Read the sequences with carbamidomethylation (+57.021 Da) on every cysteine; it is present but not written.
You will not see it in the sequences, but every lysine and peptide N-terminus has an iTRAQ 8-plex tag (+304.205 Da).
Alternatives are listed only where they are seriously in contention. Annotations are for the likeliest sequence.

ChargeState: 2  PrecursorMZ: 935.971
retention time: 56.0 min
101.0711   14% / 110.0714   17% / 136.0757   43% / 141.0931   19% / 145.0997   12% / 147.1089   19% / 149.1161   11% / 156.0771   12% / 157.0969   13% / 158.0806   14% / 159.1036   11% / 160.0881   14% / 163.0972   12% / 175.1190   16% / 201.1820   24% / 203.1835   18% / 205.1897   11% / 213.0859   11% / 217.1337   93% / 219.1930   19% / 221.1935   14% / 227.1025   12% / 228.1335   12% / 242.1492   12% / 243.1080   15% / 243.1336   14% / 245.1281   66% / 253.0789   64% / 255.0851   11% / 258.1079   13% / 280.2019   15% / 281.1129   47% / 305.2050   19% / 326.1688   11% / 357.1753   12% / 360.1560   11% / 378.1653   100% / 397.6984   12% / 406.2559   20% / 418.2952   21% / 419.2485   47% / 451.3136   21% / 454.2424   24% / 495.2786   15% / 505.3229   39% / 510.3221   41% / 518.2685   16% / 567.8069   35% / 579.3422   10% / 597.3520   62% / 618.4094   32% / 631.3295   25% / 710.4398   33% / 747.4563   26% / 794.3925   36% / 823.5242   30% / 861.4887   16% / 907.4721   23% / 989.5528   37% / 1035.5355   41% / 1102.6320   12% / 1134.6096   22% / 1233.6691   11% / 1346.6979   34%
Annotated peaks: immonium Q at 101.0711 | y2 at 281.1129 | internal LEN at 357.1753 | y3-H2O at 360.1560 | y3 at 378.1653 | b1 at 406.2559 | b2 at 505.3229 | b3 at 618.4094 | b4 at 747.4563 | b5 at 861.4887 | b6 at 989.5528 | b7 at 1102.6320 | b9 at 1346.6979
Sequences that fit:
1. TVLENQLEDFPFD (99%)
Monoisotopic mass: 1869.9303 Da | Protein: Dipeptidase (C7M84_020850, A0A3R7P503) | Protein positions: 82-94 | Species: Penaeus vannamei | Neutral mass: 1869.927 Da

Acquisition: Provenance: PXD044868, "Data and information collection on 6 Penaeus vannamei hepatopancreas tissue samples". The sample originates from Penaeus vannamei. Experimental condition: material: hepatopancreas; treatment: white spot syndrome virus infection; time: 12 h post infection. Digestion: trypsin. The instrument in this experiment was Q Exactive HF.